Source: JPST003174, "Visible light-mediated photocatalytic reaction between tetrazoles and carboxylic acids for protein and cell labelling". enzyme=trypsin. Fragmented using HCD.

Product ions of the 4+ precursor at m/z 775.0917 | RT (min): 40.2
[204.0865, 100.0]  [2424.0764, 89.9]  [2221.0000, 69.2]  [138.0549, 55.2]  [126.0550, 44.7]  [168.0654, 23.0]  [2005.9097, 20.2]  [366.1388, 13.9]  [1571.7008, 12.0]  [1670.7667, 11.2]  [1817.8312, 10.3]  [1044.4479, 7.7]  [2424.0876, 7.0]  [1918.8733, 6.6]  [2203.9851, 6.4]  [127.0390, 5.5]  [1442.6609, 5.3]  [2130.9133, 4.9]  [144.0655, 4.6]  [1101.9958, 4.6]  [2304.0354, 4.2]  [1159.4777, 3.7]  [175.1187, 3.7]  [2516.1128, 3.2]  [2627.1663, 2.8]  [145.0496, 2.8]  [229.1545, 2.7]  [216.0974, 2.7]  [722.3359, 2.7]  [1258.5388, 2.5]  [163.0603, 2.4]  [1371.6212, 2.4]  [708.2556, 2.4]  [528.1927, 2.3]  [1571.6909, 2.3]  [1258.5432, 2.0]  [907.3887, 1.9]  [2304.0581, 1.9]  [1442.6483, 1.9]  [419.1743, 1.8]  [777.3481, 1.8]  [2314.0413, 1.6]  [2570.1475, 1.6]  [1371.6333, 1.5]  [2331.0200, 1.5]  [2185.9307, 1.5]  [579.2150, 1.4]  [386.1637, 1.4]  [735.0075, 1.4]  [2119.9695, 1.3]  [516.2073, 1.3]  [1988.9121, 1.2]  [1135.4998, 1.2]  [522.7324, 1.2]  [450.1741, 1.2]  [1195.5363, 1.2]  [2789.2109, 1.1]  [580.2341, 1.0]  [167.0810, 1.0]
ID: TN(HexNAc2Hex2Fuc1)STFVEALVDHAKEEC(cam)DR
How sure: probable, 90%
Other candidates: -
Mods: an N-glycan of composition HexNAc2Hex2Fuc1 on N2 and carbamidomethylation on C17
Chemical formula: C126H201N29O59S
Theoretical neutral mass: 3096.3340 Da
Error: +1.2 ppm
Intensity explained: 66%
From protein: Prosaposin (PSAP, P26779)
Organism: Bos taurus
Fragment matches: 175.1187 = y1 +R, 450.1741 = y3 +C(cam)D, 579.2150 = y4 +E, 708.2556 = y5 +E, 907.3887 = y7 +AK, 1044.4479 = y8 +H, 522.7324 = y8²⁺, 1159.4777 = y9 +D, 580.2341 = y9²⁺, 1258.5432 = y10 +V, 1371.6333 = y11 +L, 1442.6609 = y12 +A, 1571.7008 = y13 +E, 1670.7667 = y14 +V, 1817.8312 = y15 +F, 1918.8733 = y16 +T, 2005.9097 = y17 +S, 2119.9695 = y18 +N, 216.0974 = b2 +TN, 777.3481 = y13-H2O²⁺, 1988.9121 = y17-NH3, 386.1637 = b4-H2O, 138.0549 = oxonium HexNAc fragment, 144.0655 = oxonium HexNAc fragment, 168.0654 = oxonium HexNAc-2H2O, 204.0865 = oxonium HexNAc, 366.1388 = oxonium HexHexNAc, 528.1927 = oxonium Hex2HexNAc, 2221.0000 = Y0, 2424.0876 = Y1, 2570.1475 = Y1+Fuc, 2627.1663 = Y2, 2789.2109 = Y3